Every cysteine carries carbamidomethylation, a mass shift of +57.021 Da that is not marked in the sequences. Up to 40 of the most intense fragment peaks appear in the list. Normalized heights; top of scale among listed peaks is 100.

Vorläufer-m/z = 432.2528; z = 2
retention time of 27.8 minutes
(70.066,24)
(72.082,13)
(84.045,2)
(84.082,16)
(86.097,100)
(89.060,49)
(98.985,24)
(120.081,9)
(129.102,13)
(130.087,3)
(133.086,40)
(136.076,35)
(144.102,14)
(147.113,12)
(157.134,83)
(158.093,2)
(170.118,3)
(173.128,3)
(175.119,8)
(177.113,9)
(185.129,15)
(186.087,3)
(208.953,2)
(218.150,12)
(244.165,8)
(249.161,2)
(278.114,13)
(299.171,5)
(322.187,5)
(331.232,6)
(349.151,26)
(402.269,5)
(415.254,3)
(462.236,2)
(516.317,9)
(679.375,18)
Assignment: ALYNALAK [99%]
PTMs: none | Theoretical neutral mass: 862.4913 Da | Explained intensity: 64% | Backbone bonds with an ion: 6 of 7 | Protein: Clathrin heavy chain (LMXM_36_1630, E9AST4) | Residues: 890-897 | Taxon: Leishmania mexicana | Observed mass: 862.491 Da | Stretches of unproven order: A1-L2
Marked peaks:
| m/z | ion |
|---|---|
| 147.113 | y(1) |
| 218.150 | y(2) |
| 331.232 | y(3) |
| 402.269 | y(4) |
| 516.317 | y(5) |
| 679.375 | y(6) |
| 185.129 | b(2) |
| 462.236 | b(4) |
| 129.102 | y(1)-H2O |
| 130.087 | y(1)-NH3 |
| 157.134 | a(2) |
| 158.093 | internal NA-CO |
| 186.087 | internal NA |
| 278.114 | internal YN |
| 299.171 | internal NAL |
| 349.151 | internal YNA |
| 84.082 | imm. K-NH3 |
| 86.097 | imm. L/I |
| 136.076 | imm. Y |

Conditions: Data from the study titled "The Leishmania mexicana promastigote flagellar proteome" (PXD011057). Species of origin: Leishmania mexicana MHOM/GT/2001/U1103. Sample details: run type: fraction series; time: promastigote stage; material: deflagellated cell bodies; extract: detergent-soluble (1% octylglucoside supernatant); fraction: gel slice 3. Peptides were generated by digestion with trypsin. The instrument used was Q Exactive.